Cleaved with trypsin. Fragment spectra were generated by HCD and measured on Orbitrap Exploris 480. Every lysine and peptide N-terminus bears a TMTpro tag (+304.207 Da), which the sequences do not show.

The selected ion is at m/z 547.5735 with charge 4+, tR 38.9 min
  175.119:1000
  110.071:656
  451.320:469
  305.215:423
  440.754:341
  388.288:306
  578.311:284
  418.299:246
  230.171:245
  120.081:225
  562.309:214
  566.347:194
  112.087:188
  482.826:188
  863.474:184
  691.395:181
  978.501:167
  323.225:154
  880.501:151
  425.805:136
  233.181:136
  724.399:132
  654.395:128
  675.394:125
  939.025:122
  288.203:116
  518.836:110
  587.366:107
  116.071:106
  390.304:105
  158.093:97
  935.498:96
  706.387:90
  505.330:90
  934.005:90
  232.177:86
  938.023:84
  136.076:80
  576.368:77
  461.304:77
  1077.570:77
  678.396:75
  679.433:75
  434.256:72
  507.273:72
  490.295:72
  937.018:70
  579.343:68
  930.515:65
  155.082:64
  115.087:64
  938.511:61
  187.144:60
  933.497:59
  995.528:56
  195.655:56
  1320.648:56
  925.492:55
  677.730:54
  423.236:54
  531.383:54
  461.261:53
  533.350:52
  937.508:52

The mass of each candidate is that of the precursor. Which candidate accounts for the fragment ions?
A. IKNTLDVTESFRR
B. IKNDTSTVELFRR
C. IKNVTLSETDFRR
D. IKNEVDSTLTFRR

Answer: D
Matched fragment ions of the b and y series: 5 for A, 4 for B, 4 for C and 9 for D.

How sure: firm, 99%
Marked peaks: 175.12 y1, 579.34 y4, 880.50 y7, 440.75 y7^2, 995.53 y8, 418.30 b1, 425.81 b2^2, 482.83 b3^2, 654.40 b6^2, 158.09 y1-NH3, 461.26 y3-NH3, 562.31 y4-NH3, 675.39 y5-NH3, 863.47 y7-NH3, 978.50 y8-NH3, 1077.57 y9-NH3, 1320.65 y11-NH3, 390.30 a1, 112.09 imm R-NH3, 120.08 imm F, 305.22 whole tag